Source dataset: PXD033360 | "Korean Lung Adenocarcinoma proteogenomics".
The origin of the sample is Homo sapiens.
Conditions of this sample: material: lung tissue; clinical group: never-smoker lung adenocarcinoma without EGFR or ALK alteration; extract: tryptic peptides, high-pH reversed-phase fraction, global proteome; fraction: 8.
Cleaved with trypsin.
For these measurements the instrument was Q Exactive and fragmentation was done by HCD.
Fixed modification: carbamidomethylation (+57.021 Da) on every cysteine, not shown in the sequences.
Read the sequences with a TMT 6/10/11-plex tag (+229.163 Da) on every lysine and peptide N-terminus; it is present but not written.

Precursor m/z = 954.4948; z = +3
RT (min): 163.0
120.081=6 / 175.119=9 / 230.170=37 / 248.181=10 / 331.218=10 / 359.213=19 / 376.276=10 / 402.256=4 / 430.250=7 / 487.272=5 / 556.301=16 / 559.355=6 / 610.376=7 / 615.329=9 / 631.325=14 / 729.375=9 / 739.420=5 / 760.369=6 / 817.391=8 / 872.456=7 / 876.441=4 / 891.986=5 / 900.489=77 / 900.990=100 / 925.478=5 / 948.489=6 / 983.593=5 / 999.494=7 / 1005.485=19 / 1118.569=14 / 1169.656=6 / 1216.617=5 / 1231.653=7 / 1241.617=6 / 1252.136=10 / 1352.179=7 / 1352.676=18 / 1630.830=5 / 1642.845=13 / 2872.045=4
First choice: EAGQNFEIIFVSADRSEESFK
Confidence: 0.99
Alternative assignments: none
Theoretical neutral mass: 2860.4649 Da
Precursor error: -0.8 ppm
Protein match: Nucleoredoxin (NXN, Q6DKJ4)
Residues: 224-244
Fragment annotation:
m/z 376.28: y_1
m/z 610.38: y_3
m/z 739.42: y_4
m/z 556.30: y_7++
m/z 1630.83: y_12
m/z 872.46: y_13++
m/z 1216.62: y_19++
m/z 1252.14: y_20++
m/z 359.21: b_1
m/z 430.25: b_2
m/z 487.27: b_3
m/z 615.33: b_4
m/z 729.38: b_5
m/z 876.44: b_6
m/z 1005.49: b_7
m/z 1118.57: b_8
m/z 1231.65: b_9
m/z 331.22: a_1
m/z 402.26: a_2
m/z 948.49: p-H2O+++
m/z 120.08: imm(F)
m/z 230.17: cleaved tag